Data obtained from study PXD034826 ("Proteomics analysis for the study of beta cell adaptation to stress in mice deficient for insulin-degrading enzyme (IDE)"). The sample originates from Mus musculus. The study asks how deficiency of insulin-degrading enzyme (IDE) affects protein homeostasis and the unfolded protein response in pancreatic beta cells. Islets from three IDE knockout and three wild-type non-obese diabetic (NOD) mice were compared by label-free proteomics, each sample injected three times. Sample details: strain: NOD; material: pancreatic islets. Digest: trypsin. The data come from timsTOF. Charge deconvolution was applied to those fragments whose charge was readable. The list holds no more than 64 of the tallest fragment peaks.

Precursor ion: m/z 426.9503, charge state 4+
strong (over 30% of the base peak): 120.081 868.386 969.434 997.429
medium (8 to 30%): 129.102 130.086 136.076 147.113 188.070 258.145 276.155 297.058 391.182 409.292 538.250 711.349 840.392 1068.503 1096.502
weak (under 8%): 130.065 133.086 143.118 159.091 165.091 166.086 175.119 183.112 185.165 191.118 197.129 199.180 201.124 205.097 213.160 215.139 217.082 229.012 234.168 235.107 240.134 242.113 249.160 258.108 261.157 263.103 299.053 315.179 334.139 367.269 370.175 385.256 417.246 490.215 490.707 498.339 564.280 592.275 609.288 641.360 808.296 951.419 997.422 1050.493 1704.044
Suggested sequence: VLVGANFEEVAFDEK with a calcium ion in place of two protons (+37.947 Da) (unlocalised) (high, 90%)
Organism: Mus musculus | Observed mass: 1703.772 Da
Ions assigned: 997.429: b9; 868.386: b8; 120.081: Imm-F; 969.434: a9; 840.392: a8; 258.145: y2-H2O; 538.250: y4; 276.155: y2; 129.102: y1-H2O; 147.113: y1; 391.182: y3; 130.086: y1-NH3; 1096.502: b10; 1068.503: a10; 263.103: int. FD; 185.165: a2; 609.288: y5; 235.107: int. FD-CO; 213.160: b2; 334.139: int. AFD